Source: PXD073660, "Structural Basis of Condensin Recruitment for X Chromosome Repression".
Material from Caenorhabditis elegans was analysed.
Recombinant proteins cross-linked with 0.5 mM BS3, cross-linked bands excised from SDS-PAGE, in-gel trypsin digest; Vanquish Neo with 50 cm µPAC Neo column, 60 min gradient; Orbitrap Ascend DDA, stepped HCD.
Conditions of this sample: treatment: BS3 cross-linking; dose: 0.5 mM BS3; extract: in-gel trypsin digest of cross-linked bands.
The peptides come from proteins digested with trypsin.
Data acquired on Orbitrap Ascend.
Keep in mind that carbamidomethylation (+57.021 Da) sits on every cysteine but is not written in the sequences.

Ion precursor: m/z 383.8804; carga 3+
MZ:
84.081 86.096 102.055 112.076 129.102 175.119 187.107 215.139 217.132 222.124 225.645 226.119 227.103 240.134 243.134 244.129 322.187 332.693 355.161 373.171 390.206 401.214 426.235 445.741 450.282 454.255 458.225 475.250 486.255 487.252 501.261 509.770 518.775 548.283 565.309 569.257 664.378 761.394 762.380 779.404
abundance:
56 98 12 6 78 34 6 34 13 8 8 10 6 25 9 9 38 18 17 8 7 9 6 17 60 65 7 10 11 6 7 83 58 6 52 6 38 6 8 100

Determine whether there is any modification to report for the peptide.
None.

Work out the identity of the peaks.
175.119 = y1, 322.187 = y2, 450.282 = y3, 225.645 = y3 2+, 565.309 = y4, 664.378 = y5, 332.693 = y5 2+, 779.404 = y6, 390.206 = y6 2+, 454.255 = y7 2+, 518.775 = y8 2+, 243.134 = b2, 486.255 = b4, 217.132 = y3-NH3 2+, 548.283 = y4-NH3, 761.394 = y6-H2O, 762.380 = y6-NH3, 445.741 = y7-NH3 2+, 509.770 = y8-H2O 2+, 215.139 = a2, 244.129 = int. KD, 355.161 = int. EKD-H2O, 373.171 = int. EKD, 458.225 = int. KDVD, 84.081 = Imm-K-NH3, 86.096 = Imm-L/I, 102.055 = Imm-E

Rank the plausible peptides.
LEKDVDKFR (0.99)